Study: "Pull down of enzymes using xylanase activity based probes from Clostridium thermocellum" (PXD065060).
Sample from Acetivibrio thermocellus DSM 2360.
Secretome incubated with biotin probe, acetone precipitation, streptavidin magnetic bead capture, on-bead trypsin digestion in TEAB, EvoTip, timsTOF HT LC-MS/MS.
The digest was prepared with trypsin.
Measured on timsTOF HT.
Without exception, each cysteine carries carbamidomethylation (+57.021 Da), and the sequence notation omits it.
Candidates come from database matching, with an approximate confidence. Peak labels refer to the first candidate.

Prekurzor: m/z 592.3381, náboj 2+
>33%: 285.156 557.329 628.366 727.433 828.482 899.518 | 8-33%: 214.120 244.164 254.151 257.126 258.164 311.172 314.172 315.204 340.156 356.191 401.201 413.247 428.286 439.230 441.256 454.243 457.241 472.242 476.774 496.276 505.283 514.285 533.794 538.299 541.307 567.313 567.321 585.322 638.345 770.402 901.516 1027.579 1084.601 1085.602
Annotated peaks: {"b3": 214.12, "y2": 244.16, "internal GGAA": 257.13, "b4": 285.16, "internal AEL": 314.17, "y3": 315.20, "b5": 356.19, "internal TVAE": 401.20, "y4": 428.29, "b6-H2O": 439.23, "y9-H2O(2+)": 441.26, "b6": 457.24, "y10-H2O(2+)": 476.77, "y11-H2O(2+)": 505.28, "y11(2+)": 514.29, "y12-H2O(2+)": 533.79, "b7-H2O": 538.30, "y5": 557.33, "y6": 628.37, "y7": 727.43, "y8": 828.48, "y9": 899.52, "y11": 1027.58, "y12": 1084.60, "y12 isotope": 1085.60}
Shortlist:
* VGGAATVAELAPK, 99%
Calculated monoisotopic mass: 1182.6608 Da
Backbone bonds with an ion: 11 of 12
Protein: Beta-xylanase (Cthe_1838, A3DGI0)
Position in protein: 209-221
Order not fixed by the main ion series: P12-K13